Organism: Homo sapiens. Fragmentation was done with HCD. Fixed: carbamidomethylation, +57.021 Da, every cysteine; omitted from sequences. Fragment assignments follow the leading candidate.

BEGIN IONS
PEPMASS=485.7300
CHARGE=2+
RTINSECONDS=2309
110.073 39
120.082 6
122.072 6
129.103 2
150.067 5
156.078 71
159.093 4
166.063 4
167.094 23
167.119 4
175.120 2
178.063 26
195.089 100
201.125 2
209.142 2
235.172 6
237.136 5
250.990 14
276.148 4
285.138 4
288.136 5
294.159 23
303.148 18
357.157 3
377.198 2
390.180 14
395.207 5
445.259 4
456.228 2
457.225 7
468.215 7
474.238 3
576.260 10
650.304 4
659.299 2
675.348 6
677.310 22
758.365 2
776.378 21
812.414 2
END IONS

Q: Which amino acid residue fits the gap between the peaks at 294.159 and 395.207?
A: The gap equals 101.048 and corresponds to threonine (T), which has a residue mass of 101.048.

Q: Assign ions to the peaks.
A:
* 156.078 = y1 +H
* 303.148 = y2 +F
* 390.180 = y3 +S
* 576.260 = y4 +W
* 677.310 = y5 +T
* 776.378 = y6 +V
* 457.225 = y7++ +H
* 195.089 = b2 +GH
* 294.159 = b3 +V
* 395.207 = b4 +T
* 285.138 = y2-H2O
* 659.299 = y5-H2O
* 758.365 = y6-H2O
* 276.148 = b3-H2O
* 377.198 = b4-H2O
* 650.304 = b6-H2O
* 167.094 = a2
* 201.125 = internal VT
* 209.142 = internal HV-CO
* 237.136 = internal HV
* 288.136 = internal TW
* 474.238 = internal VTWS
* 110.073 = immonium H
* 120.082 = immonium F
* 159.093 = immonium W

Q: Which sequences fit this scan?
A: {"GHVTWSFH": "high"}

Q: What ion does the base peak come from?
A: The peak at m/z 195.089 belongs to b2, i.e. the first 2 residues (GH), charge 1+.

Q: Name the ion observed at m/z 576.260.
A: m/z 576.260: y4, the last 4 residues (WSFH), charge 1+.

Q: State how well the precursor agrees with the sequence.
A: By calculation the m/z is 485.7301, which means an error of -0.3 ppm.

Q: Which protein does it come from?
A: Tyrosine-protein phosphatase non-receptor type 12 (PTPN12, Q05209), residues 532 to 539.